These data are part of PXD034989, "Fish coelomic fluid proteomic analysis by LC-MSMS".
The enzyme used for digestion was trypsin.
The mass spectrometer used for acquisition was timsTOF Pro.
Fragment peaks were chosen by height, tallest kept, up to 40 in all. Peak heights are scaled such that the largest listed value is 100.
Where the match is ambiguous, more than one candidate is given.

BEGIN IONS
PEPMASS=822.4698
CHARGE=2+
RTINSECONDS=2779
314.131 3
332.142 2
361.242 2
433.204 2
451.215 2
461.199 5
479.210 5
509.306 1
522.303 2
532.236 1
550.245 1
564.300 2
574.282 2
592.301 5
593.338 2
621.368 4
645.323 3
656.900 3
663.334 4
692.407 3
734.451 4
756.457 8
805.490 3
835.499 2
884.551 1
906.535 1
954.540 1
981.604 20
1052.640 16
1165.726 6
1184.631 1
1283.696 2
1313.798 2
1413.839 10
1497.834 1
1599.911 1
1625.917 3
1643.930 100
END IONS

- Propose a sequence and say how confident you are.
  {"TETFIAPKPQAVITK": "99%"}

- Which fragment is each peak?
  y3 +ITK 361.242 | y7 756.457 | y8 +K 884.551 | y9 +P 981.604 | y10 +A 1052.640 | y11 +I 1165.726 | y12++ +F 656.900 | y13 +T 1413.839 | b3 +TET 332.142 | b4 +F 479.210 | b5 +I 592.301 | b6 +A 663.334 | b11 1184.631 | b12 +V 1283.696 | b14 +IT 1497.834 | b3-H2O 314.131 | b4-H2O 461.199 | b5-H2O 574.282 | b6-H2O 645.323 | a4 451.215 | a5 564.300 | p 1643.930 | internal-PQAVI 509.306 | internal-PKPQA 522.303 | internal-PKPQAV 621.368

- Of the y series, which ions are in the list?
  y3, y7, y8, y9, y10, y11, y12 and y13.